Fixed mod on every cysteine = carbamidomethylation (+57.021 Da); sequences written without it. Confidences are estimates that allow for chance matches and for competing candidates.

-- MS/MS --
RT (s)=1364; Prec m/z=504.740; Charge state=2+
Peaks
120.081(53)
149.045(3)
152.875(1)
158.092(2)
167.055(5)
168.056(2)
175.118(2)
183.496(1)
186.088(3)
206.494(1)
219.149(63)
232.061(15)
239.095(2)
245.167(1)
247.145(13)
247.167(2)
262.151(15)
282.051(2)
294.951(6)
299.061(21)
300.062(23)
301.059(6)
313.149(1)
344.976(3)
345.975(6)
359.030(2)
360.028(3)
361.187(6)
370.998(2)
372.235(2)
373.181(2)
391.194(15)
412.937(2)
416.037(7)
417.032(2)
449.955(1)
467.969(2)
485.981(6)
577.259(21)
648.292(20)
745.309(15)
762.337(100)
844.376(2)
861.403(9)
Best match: FVNAADESR
Conf.: 0.99
Other contenders: none
Formula: C42H65N13O16
Share of listed intensity explained: 72%
Measured neutral mass: 1007.465 Da
Annotated peaks: {"175.118": "y1", "262.151": "y2", "391.194": "y3", "577.259": "y5", "648.292": "y6", "762.337": "y7", "861.403": "y8", "247.145": "b2", "361.187": "b3", "158.092": "y1-NH3", "373.181": "y3-H2O", "745.309": "y7-NH3", "844.376": "y8-NH3", "219.149": "a2", "186.088": "int. NA", "120.081": "immonium F"}

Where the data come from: The sample was obtained from Homo sapiens. Ions fragmented via HCD.